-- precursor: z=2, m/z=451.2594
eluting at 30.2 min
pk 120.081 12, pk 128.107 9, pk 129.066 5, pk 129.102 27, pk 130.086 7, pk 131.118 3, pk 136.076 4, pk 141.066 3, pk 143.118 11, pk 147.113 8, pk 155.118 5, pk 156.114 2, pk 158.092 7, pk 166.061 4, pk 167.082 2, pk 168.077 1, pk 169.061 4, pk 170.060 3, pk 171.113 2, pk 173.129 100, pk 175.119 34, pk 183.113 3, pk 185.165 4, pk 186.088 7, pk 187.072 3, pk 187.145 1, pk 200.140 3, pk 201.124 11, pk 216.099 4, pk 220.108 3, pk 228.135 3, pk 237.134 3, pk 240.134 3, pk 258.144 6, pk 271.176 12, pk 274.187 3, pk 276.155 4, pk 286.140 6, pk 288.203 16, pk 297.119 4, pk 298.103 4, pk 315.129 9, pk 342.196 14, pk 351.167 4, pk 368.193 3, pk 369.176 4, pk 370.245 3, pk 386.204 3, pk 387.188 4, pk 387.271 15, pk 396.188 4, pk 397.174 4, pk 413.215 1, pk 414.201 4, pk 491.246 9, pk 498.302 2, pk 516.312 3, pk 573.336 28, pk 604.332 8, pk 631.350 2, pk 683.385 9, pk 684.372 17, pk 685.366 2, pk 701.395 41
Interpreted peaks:
175.12: y1 +R
288.20: y2 +I
387.27: y3 +V
516.31: y4 +E
573.34: y5 +G
701.40: y6 +Q
201.12: b2 +TV
386.20: b4 +QG
158.09: y1-NH3
271.18: y2-NH3
370.25: y3-NH3
498.30: y4-H2O
683.39: y6-H2O
684.37: y6-NH3
342.20: y6-H2O^2+
183.11: b2-H2O
368.19: b4-H2O
369.18: b4-NH3
173.13: a2
169.06: internal-GE-H2O
186.09: internal-QG
187.07: internal-GE
200.14: internal-VQ-CO
228.14: internal-VQ
286.14: internal-GEV
297.12: internal-QGE-H2O
315.13: internal-QGE
414.20: internal-VQGE
Sequences that fit:
* TVQGEVIR (0.99)
Modifications: none
Elemental formula: C38H68N12O13
Share of listed intensity explained: 67%
Backbone bonds with an ion: 6 of 7
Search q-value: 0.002
Organism: Treponema denticola

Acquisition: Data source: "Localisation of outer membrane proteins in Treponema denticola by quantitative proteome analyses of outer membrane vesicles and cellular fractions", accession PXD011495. Taxonomy: Treponema denticola ATCC 35405. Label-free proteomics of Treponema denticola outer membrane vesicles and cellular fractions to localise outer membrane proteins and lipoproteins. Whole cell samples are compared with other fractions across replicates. Sample conditions: strain: ATCC 35405. The peptides come from proteins digested with trypsin. The fragmentation method was HCD, and the measurements were made on Q Exactive.